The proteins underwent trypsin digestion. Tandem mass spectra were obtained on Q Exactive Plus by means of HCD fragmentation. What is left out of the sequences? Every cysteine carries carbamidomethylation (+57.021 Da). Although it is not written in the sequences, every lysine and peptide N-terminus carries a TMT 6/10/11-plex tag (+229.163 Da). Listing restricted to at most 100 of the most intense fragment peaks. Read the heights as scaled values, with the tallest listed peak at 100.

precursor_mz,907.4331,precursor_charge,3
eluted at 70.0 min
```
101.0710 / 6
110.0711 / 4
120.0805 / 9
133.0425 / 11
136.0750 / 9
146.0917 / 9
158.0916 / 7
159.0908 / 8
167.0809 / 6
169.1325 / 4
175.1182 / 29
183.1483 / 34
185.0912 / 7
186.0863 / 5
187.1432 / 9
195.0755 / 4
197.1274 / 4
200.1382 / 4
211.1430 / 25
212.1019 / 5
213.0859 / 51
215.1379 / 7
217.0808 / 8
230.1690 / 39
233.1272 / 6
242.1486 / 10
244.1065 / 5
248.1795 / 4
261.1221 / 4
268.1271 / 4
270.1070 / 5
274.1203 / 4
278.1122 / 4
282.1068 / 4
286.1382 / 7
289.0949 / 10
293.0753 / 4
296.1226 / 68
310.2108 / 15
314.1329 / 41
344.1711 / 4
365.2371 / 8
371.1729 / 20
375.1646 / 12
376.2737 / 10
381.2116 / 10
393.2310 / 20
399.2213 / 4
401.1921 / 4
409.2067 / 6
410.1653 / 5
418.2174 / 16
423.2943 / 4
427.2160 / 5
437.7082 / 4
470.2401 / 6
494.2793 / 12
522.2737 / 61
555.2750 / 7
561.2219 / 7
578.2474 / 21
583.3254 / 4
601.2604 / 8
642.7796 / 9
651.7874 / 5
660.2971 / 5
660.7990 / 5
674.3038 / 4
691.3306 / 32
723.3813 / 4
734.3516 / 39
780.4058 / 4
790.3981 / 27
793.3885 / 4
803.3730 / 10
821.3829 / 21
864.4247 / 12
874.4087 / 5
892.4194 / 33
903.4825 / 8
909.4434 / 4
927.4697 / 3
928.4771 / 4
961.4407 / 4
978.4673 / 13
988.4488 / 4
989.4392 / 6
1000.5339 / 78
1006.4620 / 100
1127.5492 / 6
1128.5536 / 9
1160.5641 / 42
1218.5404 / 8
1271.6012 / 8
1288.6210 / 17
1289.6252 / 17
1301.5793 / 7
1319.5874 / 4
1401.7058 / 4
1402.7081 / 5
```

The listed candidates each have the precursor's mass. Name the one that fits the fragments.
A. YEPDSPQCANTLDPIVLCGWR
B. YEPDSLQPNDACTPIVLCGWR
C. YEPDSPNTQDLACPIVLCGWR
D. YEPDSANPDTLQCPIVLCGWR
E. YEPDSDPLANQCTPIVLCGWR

The answer is D, YEPDSANPDTLQCPIVLCGWR. Per candidate, the matched b and y ions number 11 for A, 11 for B, 12 for C, 18 for D and 11 for E.

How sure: near certain
Explained peaks: immonium Q at 101.07, immonium C(cam) at 133.04, immonium Y at 136.08, y1-NH3 at 158.09, immonium W at 159.09, y1 at 175.12, internal-PI-CO at 183.15, internal-PD-CO at 185.09, internal-AN at 186.09, internal-TL-CO at 187.14, internal-TL-H2O at 197.13, internal-PI at 211.14, internal-NP at 212.10, internal-PD at 213.09, internal-TL at 215.14, internal-DT at 217.08, whole tag at 230.17, internal-LQ at 242.15, internal-GW at 244.11, internal-LC at 274.12, internal-QC at 289.09, internal-PDT-H2O at 296.12, internal-PIV at 310.21, internal-PDT at 314.13, y2-NH3 at 344.17, a1 at 365.24, internal-CPI at 371.17, b1 at 393.23, y3-NH3 at 401.19, y3 at 418.22, internal-PIVL at 423.29, internal-PDTL at 427.22, internal-CPIV at 470.24, a2 at 494.28, b2 at 522.27, internal-PDTLQ at 555.28, y4-NH3 at 561.22, y4 at 578.25, internal-PIVLC at 583.33, y5-NH3 at 674.30, y5 at 691.33, b4 at 734.35, y6 at 790.40, a5 at 793.39, b5-H2O at 803.37, b5 at 821.38, a6 at 864.42, b6-H2O at 874.41, b6 at 892.42, y7 at 903.48, a7 at 978.47, b7-H2O at 988.45, b7-NH3 at 989.44, y8 at 1000.53, b7 at 1006.46, y9 at 1160.56, b9 at 1218.54, y10-NH3 at 1271.60, y10 at 1288.62, y10 M+1 at 1289.63, b10-H2O at 1301.58, b10 at 1319.59, y11 at 1401.71, y11 M+1 at 1402.71